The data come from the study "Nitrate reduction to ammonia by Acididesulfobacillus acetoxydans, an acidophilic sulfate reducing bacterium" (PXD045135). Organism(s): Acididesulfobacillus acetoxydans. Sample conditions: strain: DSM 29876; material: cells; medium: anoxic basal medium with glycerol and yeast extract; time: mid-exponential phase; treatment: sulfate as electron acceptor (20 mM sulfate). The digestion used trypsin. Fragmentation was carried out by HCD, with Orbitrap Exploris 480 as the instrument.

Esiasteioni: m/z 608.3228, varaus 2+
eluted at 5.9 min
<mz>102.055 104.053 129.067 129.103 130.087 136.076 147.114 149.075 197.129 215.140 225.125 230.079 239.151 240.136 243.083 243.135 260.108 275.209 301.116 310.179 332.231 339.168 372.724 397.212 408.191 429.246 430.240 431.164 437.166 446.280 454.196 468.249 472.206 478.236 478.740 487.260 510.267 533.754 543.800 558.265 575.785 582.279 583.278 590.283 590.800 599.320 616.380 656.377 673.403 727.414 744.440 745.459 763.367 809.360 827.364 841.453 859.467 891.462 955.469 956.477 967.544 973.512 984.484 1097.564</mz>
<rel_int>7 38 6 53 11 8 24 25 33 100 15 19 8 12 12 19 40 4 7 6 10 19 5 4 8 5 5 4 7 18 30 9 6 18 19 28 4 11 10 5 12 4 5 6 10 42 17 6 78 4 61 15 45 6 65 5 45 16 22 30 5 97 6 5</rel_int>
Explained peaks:
| m/z | ion |
|---|---|
| 102.055 | a1 |
| 129.067 | int AG |
| 129.103 | y1-H2O |
| 130.087 | y1-NH3 |
| 147.114 | y1 |
| 215.140 | a2 |
| 225.125 | b2-H2O |
| 230.079 | int ND |
| 243.135 | b2 |
| 275.209 | y2 |
| 301.116 | int NDA |
| 332.231 | y3 |
| 339.168 | b3-H2O |
| 372.724 | y8(2+) |
| 429.246 | y4-NH3 |
| 430.240 | y9(2+) |
| 454.196 | b4-H2O |
| 472.206 | b4 |
| 487.260 | y10(2+) |
| 543.800 | y11(2+) |
| 599.320 | precursor-H2O(2+) |
| 616.380 | y6 |
| 656.377 | y7-NH3 |
| 673.403 | y7 |
| 727.414 | y8-NH3 |
| 744.440 | y8 |
| 841.453 | y9-H2O |
| 859.467 | y9 |
| 956.477 | y10-NH3 |
| 973.512 | y10 |
Possible peptides: {"EINDAGGINGKK": "near certain"}
PTMs: none
Precursor error: +4.5 ppm
Share of listed intensity explained: 60%
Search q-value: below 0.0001
From protein: Leu/Ile/Val-binding protein family signature (DEACI_1260, A0A8S0XVU6)